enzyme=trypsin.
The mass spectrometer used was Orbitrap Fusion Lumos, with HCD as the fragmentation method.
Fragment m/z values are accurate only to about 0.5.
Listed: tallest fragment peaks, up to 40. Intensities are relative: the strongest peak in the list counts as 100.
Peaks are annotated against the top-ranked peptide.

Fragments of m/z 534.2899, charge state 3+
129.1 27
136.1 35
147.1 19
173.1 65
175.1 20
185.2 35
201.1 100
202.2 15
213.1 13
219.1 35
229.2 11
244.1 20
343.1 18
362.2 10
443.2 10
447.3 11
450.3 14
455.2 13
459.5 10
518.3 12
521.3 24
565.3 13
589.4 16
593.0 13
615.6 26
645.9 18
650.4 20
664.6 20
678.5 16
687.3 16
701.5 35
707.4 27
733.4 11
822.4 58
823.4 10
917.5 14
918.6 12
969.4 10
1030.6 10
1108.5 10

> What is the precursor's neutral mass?
The calculation (m/z − 1.00728) × 3 returns 1599.848 Da.

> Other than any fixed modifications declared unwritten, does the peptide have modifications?
No, there is none to report.

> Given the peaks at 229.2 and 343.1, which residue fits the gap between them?
The spacing of 113.9 matches asparagine (N), whose residue mass is 114.0.

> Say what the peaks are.
201.1 [a2]; 129.1 [y1-H2O]; 147.1 [y1]; 343.1 [b3]; 687.3 [y12++]; 450.3 [y8-H2O++]; 917.5 [y8]; 455.2 [b4-NH3]; 565.3 [y10++]; 733.4 [y6]; 229.2 [b2]; 1030.6 [y9]; 459.5 [y8++]

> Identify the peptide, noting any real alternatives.
DLNEVIAIKDSQQK
P(correct): 99%